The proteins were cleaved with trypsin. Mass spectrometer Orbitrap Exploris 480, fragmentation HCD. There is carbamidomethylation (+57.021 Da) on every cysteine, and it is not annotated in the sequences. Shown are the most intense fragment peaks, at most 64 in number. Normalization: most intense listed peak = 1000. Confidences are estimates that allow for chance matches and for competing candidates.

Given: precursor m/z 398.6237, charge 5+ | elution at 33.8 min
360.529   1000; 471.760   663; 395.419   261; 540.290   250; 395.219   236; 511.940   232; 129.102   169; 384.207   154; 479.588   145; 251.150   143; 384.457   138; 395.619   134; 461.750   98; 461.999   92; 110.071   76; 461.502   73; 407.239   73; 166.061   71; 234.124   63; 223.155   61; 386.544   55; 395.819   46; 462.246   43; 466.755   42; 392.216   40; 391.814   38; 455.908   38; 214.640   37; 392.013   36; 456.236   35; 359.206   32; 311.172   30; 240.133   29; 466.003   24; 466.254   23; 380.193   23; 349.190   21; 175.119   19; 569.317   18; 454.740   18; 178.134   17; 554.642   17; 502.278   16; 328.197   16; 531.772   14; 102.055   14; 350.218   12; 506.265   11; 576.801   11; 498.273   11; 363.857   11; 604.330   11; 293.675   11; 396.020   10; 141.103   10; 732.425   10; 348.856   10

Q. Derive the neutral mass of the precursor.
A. 1988.082 Da [(m/z − 1.00728) × 5].

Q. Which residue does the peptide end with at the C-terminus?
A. Arginine (R)

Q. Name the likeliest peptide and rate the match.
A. KQAKPAGRPFGGPPGDRPR (prob. 99%)

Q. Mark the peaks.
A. 175.12 (y1) | 214.64 (y3^2) | 240.13 (b2-NH3) | 311.17 (b3-NH3) | 328.20 (b3) | 349.19 (y6^2) | 395.22 (p-NH3^5) | 395.42 (p-NH3^5 isotope) | 395.62 (p-NH3^5 2nd isotope) | 395.82 (p-NH3^5 3rd isotope) | 454.74 (y9^2) | 455.91 (y13^3) | 479.59 (y14^3) | 511.94 (y15^3) | 554.64 (y16^3) | 576.80 (y11^2)